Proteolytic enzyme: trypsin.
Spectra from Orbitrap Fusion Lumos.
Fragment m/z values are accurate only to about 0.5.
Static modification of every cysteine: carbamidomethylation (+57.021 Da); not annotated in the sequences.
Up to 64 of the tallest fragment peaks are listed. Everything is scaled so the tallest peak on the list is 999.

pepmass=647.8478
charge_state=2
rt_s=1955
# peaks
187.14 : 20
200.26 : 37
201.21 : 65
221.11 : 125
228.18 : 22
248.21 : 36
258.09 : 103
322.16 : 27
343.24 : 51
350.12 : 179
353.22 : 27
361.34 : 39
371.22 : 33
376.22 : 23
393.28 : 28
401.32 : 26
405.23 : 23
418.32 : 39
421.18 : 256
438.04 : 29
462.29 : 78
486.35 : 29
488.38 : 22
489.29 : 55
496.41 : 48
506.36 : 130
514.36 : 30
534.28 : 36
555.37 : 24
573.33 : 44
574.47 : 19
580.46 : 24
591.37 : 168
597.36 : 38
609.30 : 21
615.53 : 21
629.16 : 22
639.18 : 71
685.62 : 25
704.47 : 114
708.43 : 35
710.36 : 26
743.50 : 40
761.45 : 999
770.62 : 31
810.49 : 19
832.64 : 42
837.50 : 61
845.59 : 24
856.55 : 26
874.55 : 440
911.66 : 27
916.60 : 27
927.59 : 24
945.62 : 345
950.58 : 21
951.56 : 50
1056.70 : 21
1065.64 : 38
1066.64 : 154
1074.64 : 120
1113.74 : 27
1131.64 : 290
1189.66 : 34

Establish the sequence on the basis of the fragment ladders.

The precursor at m/z 647.8478, charge 2+, has a neutral mass of 1293.681 Da.

Take water plus a proton (19.018) as the start and read the y series from the C-terminus:
y2 248.21: +229.19 = tentatively D + N, or K/Q + T, order unknown
y3 361.34: +113.13 = L/I
y4 462.29: +100.95 = T
y5 591.37: +129.08 = E
y6 704.47: +113.10 = L/I
y7 761.45: +56.98 = G
y8 874.55: +113.10 = L/I
y9 945.62: +71.07 = A
y10 1074.64: +129.02 = E
y11 1131.64: +57.00 = G
Going from the last y ion to the whole peptide (MH+): 163.05 = Y

b series, read from the N-terminus, starting from a proton (1.007):
b2 221.11: +220.10 = tentatively G + Y, order unknown
b3 350.12: +129.01 = E
b4 421.18: +71.06 = A
b5 534.28: +113.10 = L/I

These steps get as far as YGEALGLETL<229.19>, leaving the gaps open. L stands for leucine or isoleucine, which have the same mass.

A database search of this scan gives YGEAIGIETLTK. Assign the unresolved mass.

TK accounts for the 229.19 gap (calc. 229.143).
Whole peptide: calculated 1293.682 Da, measured 1293.681.

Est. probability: 0.99
Peak identities:
221.11 b2+
248.21 y2+
322.16 a3+
343.24 y3-H2O+
350.12 b3+
361.34 y3+
393.28 a4+
421.18 b4+
462.29 y4+
506.36 a5+
534.28 b5+
591.37 y5+
704.47 y6+
743.50 y7-H2O+
761.45 y7+
856.55 y8-H2O+
874.55 y8+
927.59 y9-H2O+
945.62 y9+
1056.70 y10-H2O+
1074.64 y10+
1131.64 y11+